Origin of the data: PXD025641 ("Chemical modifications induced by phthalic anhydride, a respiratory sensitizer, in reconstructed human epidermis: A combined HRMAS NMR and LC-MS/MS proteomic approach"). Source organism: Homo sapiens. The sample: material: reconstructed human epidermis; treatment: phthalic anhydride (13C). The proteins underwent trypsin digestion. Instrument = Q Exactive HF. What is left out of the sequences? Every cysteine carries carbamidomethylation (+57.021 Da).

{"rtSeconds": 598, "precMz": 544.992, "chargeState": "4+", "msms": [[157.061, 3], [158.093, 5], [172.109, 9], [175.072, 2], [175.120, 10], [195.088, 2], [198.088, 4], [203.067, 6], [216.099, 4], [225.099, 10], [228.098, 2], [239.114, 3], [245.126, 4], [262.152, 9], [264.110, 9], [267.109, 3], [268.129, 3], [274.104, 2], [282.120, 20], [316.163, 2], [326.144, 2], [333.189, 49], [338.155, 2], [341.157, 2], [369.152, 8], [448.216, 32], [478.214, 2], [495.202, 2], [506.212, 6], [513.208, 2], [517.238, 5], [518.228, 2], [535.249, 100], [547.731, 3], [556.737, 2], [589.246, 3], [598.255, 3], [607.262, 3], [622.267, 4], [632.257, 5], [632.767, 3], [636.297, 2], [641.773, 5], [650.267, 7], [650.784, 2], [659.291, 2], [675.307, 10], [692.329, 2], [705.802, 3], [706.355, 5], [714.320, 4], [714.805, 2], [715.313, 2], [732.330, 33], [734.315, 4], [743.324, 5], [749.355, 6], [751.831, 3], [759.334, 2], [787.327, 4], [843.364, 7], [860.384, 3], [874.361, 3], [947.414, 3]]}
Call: SGHSGSHHSHTTSQGR(+0.98)SDASR (very likely)
PTMs: citrullination on R16
Elemental formula: C83H129N35O35
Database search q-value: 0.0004
Protein match: Filaggrin (FLG, P20930)
Order taken from the database: S1-H3, G5-S6
Fragment matches:
mz,ion
175.120,y1
262.152,y2
333.189,y3
448.216,y4
535.249,y5
268.129,y5^2
692.329,y6
749.355,y7
282.120,b3
369.152,b4
513.208,b6
650.267,b7
787.327,b8
874.361,b9
506.212,b10^2
556.737,b11^2
607.262,b12^2
650.784,b13^2
714.805,b14^2
743.324,b15^2
158.093,y1-NH3
245.126,y2-NH3
316.163,y3-NH3
216.099,y4-NH3^2
517.238,y5-H2O
518.228,y5-NH3
675.307,y6-NH3
338.155,y6-NH3^2
732.330,y7-NH3
860.384,y8-NH3
947.414,y9-NH3
264.110,b3-H2O
495.202,b6-H2O
632.257,b7-H2O
547.731,b11-H2O^2
598.255,b12-H2O^2
641.773,b13-H2O^2
705.802,b14-H2O^2
734.315,b15-H2O^2
341.157,a4
759.334,a8
175.072,SD-CO internal
195.088,GH internal
203.067,SD internal
225.099,HS internal
239.114,HT internal
274.104,SDA internal
715.313,b14^2+i